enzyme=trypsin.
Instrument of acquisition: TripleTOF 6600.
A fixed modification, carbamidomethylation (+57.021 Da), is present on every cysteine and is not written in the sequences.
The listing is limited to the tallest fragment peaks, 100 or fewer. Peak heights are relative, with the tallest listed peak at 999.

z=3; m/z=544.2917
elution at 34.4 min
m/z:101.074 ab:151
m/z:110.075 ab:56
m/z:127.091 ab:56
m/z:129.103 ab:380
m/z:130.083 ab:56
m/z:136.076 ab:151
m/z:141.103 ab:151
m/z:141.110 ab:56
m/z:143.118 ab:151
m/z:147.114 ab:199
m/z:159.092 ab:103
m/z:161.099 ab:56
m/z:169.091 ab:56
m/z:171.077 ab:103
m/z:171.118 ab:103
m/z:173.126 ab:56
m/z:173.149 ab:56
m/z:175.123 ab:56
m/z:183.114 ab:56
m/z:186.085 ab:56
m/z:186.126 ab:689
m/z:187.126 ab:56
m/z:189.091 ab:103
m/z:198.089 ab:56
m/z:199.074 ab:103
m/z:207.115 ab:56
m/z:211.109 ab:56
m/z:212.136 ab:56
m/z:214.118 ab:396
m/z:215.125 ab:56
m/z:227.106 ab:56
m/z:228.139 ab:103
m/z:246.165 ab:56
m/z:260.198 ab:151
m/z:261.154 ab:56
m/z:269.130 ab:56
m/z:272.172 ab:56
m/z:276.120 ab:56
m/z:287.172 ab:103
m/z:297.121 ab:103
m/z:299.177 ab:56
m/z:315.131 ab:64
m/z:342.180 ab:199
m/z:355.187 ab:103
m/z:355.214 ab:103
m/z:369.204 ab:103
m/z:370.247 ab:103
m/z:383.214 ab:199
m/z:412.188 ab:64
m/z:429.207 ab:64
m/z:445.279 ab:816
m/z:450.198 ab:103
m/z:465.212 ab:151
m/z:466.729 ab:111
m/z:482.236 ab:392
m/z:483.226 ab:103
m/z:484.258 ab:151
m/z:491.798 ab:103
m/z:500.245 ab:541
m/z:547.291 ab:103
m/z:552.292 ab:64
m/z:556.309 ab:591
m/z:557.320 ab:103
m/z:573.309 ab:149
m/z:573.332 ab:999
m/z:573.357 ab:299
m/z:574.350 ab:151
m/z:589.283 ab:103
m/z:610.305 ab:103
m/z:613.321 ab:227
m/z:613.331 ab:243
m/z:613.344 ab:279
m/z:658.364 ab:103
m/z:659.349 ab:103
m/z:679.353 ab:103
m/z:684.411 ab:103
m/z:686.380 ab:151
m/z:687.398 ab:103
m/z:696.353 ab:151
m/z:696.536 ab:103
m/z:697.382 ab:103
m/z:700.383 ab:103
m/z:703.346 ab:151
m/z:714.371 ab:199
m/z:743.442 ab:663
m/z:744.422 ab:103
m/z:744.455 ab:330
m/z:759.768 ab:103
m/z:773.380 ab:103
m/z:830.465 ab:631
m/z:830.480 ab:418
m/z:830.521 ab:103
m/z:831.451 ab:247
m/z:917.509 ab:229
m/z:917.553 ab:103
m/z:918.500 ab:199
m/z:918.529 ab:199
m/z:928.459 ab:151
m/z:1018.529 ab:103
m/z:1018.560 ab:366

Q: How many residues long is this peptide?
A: Residue count: 16.

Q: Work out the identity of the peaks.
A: y1 147.114; y2 260.198; y4 445.279; y5 573.332; y5++ 287.172; y7 743.442; y8 830.480; y9 917.509; y10 1018.560; b2 214.118; b3 342.180; b4 429.207; b5 500.245; b6 613.331; b7 714.371; y1-H2O 129.103; y1-NH3 130.083; y3-H2O 370.247; y5-NH3 556.309; y11-H2O++ 557.320; y14-H2O++ 700.383; b4-NH3 412.188; b5-H2O 482.236; b5-NH3 483.226; b7-H2O 696.353; b10-NH3 928.459; a2 186.126; a7 686.380; int(TS-H2O) 171.077; int(QG) 186.085; int(TS) 189.091; int(VQ) 228.139; int(TSS) 276.120; int(GLQ) 299.177; Q immonium 101.074; a2 isotope 187.126; b2 isotope 215.125; y7 isotope 744.455; y9 isotope 918.500

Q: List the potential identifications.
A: NVQSAITSSGLQGQIK
Estimated confidence: very likely, 90%

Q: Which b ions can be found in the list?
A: b2, b3, b4, b5, b6 and b7.

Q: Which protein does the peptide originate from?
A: glucan endo-1,3-beta-D-glucosidase (VIT_06s0061g00120_7, A0A438F2P7), residues 143 to 158.

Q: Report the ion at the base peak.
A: For m/z 573.332, the assignment is y5: the last 5 residues (QGQIK), charge 1+.